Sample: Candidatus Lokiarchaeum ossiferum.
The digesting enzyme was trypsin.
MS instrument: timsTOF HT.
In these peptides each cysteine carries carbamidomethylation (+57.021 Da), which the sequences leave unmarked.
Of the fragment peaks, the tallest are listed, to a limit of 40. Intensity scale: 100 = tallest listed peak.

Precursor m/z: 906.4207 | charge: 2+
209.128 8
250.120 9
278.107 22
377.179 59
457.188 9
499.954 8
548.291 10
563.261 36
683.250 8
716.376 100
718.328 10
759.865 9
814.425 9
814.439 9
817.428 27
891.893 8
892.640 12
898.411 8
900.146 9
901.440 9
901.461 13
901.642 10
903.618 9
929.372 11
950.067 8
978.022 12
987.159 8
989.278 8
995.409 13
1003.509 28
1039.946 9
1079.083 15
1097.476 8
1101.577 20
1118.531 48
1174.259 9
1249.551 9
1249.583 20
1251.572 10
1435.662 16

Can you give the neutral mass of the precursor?
Neutral mass = 2 × (m/z − 1.00728) = 1810.827 Da.

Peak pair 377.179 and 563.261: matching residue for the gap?
The spacing comes out at 186.082. That corresponds to tryptophan (W), residue mass 186.079.

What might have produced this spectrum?
NYVWMDWTPACQLK
ID confidence: 99%

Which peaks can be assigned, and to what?
250.120,a2
377.179,b3
457.188,internal PACQ
548.291,y4
563.261,b4
716.376,y6
718.328,y11^2
817.428,y7
995.409,b7
1003.509,y8
1118.531,y9
1249.583,y10
1435.662,y11

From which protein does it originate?
SCP2 domain-containing protein (NEF87_004757, A0ABY6I1M3), residues 118 to 131.

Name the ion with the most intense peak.
m/z 716.376 is identified as y6, representing the last 6 residues (PACQLK), charge 1+.

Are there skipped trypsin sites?
Zero.